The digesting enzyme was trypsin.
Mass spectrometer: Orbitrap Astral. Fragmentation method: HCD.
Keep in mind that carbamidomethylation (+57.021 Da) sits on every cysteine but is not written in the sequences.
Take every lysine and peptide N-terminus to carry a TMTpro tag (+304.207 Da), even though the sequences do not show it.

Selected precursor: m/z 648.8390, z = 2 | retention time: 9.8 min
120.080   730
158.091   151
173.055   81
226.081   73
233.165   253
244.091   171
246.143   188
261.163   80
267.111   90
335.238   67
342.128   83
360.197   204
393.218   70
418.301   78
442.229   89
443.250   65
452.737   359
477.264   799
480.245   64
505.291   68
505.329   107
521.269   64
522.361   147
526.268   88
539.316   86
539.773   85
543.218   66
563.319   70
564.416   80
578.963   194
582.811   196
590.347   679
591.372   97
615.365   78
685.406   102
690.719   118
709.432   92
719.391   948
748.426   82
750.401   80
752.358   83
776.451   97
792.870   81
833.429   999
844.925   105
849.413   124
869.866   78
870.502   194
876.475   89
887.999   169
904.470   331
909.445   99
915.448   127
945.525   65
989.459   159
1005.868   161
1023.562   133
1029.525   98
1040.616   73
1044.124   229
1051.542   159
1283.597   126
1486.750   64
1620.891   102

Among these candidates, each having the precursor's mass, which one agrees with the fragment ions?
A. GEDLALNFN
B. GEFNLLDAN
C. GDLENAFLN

C, that is, GDLENAFLN.

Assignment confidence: 99%
Fragment annotation:
  833.429 b5
  719.391 b4
  477.264 b2
  120.080 imm F
  590.347 b3
  904.470 b6
  246.143 y2
  244.091 internal-EN
  1051.542 b7
  876.475 a6
  226.081 internal-EN-H2O
  393.218 y3